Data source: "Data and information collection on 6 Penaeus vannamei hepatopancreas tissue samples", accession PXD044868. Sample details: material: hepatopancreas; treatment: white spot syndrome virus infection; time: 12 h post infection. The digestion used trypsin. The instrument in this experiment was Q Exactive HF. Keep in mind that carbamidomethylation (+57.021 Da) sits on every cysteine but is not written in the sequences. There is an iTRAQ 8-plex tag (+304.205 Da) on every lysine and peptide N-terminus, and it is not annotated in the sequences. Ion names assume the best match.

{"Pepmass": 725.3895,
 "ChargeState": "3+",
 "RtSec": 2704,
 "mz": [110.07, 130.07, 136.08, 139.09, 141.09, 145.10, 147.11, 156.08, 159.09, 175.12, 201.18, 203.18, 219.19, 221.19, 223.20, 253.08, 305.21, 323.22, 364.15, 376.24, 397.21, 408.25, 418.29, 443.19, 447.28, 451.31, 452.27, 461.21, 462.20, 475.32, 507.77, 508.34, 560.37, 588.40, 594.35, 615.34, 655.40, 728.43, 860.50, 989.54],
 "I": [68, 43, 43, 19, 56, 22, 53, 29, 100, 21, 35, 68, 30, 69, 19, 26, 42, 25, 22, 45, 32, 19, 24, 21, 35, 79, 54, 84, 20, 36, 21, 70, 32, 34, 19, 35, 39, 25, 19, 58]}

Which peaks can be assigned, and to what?
451.31	y1
508.34	y2
655.40	y3
475.32	b2
588.40	b3
860.50	b6
989.54	b7
159.09	imm W
305.21	tag ion

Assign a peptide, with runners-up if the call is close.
{"GLIGSQEWSEQFGK": "99%"}

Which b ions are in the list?
b2, b3, b6 and b7.

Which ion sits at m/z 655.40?
m/z: 655.40 | Ion: y3 | Description: the last 3 residues (FGK), charge 1+

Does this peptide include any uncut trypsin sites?
Zero missed sites.